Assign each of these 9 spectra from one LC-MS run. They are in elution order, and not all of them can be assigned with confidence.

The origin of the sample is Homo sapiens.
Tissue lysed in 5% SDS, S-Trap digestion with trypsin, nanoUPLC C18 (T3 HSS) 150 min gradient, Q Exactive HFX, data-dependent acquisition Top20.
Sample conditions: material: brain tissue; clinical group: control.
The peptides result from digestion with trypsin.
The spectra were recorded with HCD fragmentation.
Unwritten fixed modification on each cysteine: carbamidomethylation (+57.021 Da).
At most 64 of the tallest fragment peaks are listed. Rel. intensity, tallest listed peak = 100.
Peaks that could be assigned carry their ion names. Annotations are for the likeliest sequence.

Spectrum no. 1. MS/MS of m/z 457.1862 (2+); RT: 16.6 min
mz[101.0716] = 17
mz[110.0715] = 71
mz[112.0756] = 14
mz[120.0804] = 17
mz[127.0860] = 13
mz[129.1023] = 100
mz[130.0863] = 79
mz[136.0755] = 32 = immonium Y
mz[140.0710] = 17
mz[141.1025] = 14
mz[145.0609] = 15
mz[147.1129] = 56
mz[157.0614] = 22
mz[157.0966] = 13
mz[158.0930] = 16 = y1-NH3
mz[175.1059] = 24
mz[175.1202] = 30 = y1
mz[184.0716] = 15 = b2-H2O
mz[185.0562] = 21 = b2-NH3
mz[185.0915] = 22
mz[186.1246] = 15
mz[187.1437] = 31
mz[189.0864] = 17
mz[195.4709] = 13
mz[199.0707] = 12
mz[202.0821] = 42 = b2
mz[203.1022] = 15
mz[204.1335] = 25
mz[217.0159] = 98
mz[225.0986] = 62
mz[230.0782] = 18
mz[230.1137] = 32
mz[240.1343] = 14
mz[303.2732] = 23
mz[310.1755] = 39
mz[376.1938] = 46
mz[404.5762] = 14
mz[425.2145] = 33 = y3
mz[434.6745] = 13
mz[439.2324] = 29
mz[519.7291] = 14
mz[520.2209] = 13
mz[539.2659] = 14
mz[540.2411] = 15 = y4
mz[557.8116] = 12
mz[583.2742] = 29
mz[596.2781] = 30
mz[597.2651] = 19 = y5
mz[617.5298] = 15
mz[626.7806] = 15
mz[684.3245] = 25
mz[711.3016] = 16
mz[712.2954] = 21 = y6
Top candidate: SNDGN(deam)SYR
Probability: 98%
Monoisotopic mass: 912.3573 Da
Share of listed intensity explained: 17%
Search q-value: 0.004
Neutral mass: 912.358 Da

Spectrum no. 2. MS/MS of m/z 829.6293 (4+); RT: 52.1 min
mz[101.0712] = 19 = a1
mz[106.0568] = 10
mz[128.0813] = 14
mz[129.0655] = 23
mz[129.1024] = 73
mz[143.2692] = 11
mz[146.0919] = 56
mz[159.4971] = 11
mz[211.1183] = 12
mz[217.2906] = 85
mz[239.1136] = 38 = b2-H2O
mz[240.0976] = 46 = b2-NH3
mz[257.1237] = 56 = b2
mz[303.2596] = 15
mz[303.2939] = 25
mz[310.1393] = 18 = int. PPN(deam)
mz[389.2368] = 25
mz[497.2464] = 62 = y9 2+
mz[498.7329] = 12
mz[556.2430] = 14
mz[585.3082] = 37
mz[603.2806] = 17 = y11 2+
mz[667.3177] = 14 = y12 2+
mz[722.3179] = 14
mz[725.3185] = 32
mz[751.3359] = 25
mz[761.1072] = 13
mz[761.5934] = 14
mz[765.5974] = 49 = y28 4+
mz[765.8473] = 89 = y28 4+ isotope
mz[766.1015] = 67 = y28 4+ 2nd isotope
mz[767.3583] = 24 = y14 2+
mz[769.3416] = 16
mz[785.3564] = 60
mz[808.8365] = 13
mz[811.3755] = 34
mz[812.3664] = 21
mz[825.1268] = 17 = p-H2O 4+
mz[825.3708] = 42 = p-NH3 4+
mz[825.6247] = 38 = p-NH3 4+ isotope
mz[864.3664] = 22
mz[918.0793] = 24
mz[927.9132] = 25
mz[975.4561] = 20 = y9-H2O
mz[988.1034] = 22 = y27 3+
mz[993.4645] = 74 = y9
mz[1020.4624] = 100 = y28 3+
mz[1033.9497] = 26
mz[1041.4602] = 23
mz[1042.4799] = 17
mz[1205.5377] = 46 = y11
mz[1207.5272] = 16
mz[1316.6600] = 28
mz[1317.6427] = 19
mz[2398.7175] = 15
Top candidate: QQPPN(deam)SFSQQHSETQGAEKPDPESSHSPPR
Probability: 45%
Neutral mass: 3314.488 Da

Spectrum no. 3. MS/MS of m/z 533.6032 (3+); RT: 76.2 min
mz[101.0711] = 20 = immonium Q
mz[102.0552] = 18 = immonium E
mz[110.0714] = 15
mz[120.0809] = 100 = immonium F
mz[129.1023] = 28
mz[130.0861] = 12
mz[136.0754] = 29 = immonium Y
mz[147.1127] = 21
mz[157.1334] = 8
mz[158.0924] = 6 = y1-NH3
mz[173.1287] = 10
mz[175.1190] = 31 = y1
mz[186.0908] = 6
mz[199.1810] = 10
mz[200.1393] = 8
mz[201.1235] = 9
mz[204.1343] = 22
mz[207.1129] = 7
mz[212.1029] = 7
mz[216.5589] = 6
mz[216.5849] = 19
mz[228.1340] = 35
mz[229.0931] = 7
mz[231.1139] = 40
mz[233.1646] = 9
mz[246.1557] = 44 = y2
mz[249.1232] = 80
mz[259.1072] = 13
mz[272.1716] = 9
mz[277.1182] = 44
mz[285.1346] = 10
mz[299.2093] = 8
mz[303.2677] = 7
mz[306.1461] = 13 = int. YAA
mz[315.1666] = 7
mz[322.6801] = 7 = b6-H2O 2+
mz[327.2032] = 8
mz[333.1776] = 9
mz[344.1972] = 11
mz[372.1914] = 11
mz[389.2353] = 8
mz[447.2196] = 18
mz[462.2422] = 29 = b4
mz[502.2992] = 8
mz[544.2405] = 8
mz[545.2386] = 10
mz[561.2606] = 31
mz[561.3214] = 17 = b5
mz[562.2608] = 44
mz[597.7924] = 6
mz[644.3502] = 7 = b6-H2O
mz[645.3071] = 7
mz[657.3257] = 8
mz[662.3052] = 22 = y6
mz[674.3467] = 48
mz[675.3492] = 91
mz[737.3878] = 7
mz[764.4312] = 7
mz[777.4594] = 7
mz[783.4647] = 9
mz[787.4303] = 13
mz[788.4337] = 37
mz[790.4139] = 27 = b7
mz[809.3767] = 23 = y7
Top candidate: RYAAVTQFEATDAR
Probability: 85%
Monoisotopic mass: 1597.7849 Da
Share of listed intensity explained: 31%
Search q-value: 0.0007
Neutral mass: 1597.788 Da
Termini: one end was not made by the enzyme

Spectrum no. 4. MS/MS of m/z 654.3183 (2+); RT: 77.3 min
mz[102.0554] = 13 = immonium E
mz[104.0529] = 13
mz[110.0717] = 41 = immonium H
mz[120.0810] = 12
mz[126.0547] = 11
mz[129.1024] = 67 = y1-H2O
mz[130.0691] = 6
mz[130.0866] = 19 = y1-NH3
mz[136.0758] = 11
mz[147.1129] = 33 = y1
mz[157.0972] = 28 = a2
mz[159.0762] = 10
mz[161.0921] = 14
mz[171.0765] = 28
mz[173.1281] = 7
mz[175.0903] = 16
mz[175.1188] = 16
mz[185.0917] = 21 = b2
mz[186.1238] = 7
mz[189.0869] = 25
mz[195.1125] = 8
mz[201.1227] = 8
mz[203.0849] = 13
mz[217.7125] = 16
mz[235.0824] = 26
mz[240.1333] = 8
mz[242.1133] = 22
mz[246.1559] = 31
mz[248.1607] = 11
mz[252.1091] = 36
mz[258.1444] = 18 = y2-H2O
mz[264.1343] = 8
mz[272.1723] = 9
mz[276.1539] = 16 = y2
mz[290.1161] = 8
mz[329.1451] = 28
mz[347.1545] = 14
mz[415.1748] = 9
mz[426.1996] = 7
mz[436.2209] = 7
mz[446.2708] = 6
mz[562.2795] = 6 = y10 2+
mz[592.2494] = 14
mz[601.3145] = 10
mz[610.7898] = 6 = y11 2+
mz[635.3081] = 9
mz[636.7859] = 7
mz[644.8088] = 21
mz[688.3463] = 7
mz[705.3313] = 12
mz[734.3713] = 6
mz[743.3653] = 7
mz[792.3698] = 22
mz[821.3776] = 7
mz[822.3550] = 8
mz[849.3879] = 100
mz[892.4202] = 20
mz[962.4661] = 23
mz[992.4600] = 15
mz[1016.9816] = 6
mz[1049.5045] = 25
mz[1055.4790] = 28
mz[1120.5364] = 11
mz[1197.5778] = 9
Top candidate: SPAEDHNAPIEK
Probability: 50%
Neutral mass: 1306.622 Da

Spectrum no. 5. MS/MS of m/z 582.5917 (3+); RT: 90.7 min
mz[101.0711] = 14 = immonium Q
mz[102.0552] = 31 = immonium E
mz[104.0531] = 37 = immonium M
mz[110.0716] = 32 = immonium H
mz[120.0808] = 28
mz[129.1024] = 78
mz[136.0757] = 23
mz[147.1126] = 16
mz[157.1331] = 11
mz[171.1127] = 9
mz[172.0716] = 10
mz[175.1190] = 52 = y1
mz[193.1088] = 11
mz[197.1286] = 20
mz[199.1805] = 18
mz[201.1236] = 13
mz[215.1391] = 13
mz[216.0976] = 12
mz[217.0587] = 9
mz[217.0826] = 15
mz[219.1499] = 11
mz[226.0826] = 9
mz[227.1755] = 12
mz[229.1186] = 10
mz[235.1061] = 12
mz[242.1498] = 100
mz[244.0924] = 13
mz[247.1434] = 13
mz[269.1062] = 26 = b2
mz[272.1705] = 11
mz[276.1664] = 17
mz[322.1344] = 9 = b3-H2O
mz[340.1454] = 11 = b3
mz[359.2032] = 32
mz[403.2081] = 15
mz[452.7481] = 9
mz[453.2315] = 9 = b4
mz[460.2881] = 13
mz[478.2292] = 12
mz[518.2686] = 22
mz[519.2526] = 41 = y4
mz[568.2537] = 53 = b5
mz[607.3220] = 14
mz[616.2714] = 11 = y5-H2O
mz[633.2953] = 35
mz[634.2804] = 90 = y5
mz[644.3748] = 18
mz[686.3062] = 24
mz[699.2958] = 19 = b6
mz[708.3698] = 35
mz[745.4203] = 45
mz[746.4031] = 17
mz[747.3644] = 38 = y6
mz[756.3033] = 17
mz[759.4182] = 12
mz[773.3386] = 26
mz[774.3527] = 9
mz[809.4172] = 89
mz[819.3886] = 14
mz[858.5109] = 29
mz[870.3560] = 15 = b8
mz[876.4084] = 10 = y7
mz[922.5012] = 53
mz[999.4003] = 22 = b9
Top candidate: HMALDMGNEIDTQN(deam)R
Probability: 95%
Monoisotopic mass: 1744.7509 Da
Share of listed intensity explained: 34%
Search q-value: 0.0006
Neutral mass: 1744.753 Da

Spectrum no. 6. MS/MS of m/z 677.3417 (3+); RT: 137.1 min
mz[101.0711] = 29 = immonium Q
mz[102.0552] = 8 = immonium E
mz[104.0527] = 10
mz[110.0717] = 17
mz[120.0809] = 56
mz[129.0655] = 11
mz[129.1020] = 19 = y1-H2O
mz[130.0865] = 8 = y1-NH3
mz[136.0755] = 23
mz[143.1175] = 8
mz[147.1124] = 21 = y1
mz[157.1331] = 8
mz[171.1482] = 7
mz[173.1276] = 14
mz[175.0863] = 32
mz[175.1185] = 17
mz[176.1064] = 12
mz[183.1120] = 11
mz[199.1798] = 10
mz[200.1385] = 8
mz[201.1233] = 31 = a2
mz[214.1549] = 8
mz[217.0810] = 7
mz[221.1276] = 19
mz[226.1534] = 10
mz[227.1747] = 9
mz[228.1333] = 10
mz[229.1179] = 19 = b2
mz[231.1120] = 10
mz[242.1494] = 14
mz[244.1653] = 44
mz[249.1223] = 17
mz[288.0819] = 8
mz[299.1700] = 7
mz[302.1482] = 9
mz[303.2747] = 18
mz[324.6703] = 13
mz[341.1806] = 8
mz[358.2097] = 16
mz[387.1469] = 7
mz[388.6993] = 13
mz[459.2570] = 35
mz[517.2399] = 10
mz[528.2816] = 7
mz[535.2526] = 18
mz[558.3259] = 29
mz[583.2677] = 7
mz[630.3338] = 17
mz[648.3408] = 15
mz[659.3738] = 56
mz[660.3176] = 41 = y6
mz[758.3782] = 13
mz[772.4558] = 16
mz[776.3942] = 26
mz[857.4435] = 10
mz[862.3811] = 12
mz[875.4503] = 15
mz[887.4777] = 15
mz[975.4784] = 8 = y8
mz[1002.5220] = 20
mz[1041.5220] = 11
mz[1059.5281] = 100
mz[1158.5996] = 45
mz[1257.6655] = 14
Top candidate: VELSEQQLQLW(ox)PSDVDK
Probability: 40%
Neutral mass: 2029.003 Da

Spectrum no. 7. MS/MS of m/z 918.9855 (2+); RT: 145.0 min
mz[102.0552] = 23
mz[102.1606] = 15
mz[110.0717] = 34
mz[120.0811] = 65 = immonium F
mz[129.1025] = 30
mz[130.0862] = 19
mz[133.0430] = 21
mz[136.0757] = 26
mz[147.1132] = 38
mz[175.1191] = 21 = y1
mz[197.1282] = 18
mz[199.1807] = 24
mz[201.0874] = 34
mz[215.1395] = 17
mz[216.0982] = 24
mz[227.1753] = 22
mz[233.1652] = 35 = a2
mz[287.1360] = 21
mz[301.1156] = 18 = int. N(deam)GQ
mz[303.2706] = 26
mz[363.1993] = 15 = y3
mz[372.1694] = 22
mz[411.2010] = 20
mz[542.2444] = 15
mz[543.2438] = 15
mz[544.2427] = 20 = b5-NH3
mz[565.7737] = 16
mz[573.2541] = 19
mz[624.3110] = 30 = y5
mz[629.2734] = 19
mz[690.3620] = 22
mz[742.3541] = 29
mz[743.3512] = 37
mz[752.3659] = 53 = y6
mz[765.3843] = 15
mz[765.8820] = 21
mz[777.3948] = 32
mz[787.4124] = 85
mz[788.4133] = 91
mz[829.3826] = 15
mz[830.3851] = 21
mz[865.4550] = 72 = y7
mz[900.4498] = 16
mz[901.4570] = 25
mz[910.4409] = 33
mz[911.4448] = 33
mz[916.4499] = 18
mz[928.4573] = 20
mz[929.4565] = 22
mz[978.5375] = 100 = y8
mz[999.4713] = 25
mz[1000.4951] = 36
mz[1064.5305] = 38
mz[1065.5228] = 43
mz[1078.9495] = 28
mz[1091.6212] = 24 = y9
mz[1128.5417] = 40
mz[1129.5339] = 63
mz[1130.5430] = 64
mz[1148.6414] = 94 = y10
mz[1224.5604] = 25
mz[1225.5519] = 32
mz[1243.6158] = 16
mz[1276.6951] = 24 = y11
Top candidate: LFN(deam)GQQGIIIQNFSTR
Probability: 85%
Monoisotopic mass: 1835.9530 Da
Share of listed intensity explained: 28%
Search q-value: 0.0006
Neutral mass: 1835.956 Da

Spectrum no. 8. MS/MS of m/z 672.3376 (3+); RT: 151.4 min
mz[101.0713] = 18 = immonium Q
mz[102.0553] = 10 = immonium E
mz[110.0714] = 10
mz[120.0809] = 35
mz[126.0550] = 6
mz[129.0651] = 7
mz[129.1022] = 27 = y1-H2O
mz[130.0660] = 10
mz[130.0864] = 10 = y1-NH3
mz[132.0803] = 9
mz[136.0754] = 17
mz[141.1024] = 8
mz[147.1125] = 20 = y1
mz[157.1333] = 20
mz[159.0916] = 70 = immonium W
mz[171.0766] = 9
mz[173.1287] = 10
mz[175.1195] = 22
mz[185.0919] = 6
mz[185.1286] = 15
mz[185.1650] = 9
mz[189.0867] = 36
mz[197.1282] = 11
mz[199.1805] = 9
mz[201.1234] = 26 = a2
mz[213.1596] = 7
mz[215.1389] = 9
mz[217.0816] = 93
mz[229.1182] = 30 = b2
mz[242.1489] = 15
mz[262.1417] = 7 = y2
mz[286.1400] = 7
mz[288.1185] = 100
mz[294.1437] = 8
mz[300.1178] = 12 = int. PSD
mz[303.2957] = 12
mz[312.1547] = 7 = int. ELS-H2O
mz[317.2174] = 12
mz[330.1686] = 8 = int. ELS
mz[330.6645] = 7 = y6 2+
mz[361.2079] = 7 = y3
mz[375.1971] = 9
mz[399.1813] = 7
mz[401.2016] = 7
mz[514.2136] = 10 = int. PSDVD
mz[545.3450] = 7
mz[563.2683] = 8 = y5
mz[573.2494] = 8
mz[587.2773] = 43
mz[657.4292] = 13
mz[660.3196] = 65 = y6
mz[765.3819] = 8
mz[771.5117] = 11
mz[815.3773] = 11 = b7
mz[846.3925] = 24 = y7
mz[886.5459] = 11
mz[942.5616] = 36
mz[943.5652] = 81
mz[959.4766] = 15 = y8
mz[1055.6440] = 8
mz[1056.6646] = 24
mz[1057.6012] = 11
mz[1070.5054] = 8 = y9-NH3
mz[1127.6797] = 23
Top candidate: VELSEQQ(deam)LQLWPSDVDK
Probability: 55%
Could also be: VELSEQ(deam)QLQLWPSDVDK, 40%
Too few site-determining ions to place the modification firmly.
Neutral mass: 2013.991 Da

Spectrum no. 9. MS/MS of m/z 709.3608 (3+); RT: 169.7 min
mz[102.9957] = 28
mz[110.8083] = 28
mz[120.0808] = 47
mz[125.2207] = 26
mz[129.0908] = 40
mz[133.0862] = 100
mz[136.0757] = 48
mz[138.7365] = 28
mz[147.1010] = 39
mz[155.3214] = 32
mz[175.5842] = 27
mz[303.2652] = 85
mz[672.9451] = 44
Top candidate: none found
Neutral mass: 2125.061 Da